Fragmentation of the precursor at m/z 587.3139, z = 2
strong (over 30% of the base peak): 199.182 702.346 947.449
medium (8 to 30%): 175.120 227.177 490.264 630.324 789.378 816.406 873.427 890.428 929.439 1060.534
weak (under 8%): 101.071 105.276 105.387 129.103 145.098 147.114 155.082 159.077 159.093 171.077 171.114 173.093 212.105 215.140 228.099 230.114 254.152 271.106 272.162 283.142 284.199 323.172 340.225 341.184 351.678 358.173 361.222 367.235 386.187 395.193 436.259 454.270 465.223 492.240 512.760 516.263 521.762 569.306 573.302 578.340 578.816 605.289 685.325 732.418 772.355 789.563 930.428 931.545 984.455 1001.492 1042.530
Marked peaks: y9 at 947.449 | a2 at 199.182 | y6 at 702.346 | y7 at 789.378 | b2 at 227.177 | y10 at 1060.534 | y1 at 175.120 | y4 at 490.264 | y8 at 890.428 | y9-18 at 929.439 | y10-18(2+) at 521.762 | y6(2+) at 351.678 | y9-17 at 930.428 | y9-18(2+) at 465.223 | b3 at 284.199 | y7(2+) at 395.193 | y7-18(2+) at 386.187 | y5 at 605.289 | int(GT) at 159.077 | int(LGT-18) at 254.152 | int(LGT) at 272.162 | y6-17 at 685.325 | y10-18 at 1042.530 | b5-18 at 454.270 | b4-18 at 367.235 | y7-17 at 772.355 | int(LG) at 171.114
Call: ILGTSPDSIDR
Estimated confidence: 0.99
Other candidates: none close
Molecular formula: C49H84N14O19
Theoretical neutral mass: 1172.6037 Da
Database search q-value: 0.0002
Protein match: Carbamoyl phosphate synthase large chain (carB, A0A4P6HKI8)
Location: 665-675
Probably mixed in: ATQGWGPDSVR/2 at m/z 587.29, with b2 at 173.093 | b4 at 358.173 | y3 at 361.222 | y5 at 573.302 | y6 at 630.324 | y7 at 816.406 | y8 at 873.427 | y9 at 1001.492

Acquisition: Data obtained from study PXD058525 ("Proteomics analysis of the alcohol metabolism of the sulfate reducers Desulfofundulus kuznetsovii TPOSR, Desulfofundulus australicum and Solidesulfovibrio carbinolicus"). Recorded for this sample: material: cells; genotype: wild type; treatment: electron donor: ethanol; dose: 20 mM; medium: sulfate basal medium with cobalt and vitamin B12; time: mid-exponential phase. Protease for the digest: trypsin. Setup: Orbitrap Exploris 480, HCD.